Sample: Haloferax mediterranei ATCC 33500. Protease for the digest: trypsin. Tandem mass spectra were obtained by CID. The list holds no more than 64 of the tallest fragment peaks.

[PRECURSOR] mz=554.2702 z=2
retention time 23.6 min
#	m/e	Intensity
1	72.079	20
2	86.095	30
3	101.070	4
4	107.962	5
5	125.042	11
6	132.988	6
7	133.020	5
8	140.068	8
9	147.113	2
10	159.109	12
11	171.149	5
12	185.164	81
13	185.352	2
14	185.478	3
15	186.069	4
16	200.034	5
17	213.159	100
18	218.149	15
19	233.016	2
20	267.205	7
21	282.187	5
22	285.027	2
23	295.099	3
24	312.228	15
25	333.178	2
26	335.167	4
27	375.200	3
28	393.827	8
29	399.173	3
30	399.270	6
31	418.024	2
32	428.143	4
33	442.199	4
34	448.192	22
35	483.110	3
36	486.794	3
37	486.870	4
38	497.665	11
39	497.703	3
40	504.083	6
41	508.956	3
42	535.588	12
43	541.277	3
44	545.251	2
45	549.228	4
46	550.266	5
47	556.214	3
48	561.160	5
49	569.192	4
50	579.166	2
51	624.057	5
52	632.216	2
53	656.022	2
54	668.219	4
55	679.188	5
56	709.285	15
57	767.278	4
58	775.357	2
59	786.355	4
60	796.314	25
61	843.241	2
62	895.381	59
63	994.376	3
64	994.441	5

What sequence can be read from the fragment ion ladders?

The precursor at m/z 554.2702, charge 2+, has a neutral mass of 1106.526 Da.

y-ion series, C-terminus onward, starting at 19.018 (water plus a proton):
y1 147.113: +128.095 = K
y2 218.149: +71.036 = A
y3 333.178: +115.029 = D
y? 709.285: +376.107 = residues not identified by this step
y? 796.314: +87.029 = S
y? 895.381: +99.067 = V
y? 994.441: +99.060 = V
Last y ion to MH+: 113.09 = L/I

We read the b series from the N-terminus, starting from a proton (1.007):
b2 213.159: +212.152 = a gap, perhaps L/I + V
b3 312.228: +99.069 = V
b? 775.357: +463.129 = residues not identified by this step
Mass difference, last b ion to MH+ minus H2O: 314.17 = a gap, perhaps K + W

So far the sequence reads LVVS(376.107 Da)DAK, with masses in place of the unread parts. I and L are not distinguished.

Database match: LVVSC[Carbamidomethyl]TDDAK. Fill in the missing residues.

C[Carbamidomethyl]TD weighs 376.105, for the gap of 376.107.
Total: 1106.528 Da calculated, 1106.526 Da from the precursor.

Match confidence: 99%
Peak labels:
ion	m/z
y1	147.11
y2	218.15
y3	333.18
y6	709.29
y7	796.31
y8	895.38
y8++	448.19
y9	994.44
b2	213.16
b3	312.23
b7	775.36
b5-H2O	541.28
a2	185.16
immonium V	72.08
immonium L/I	86.10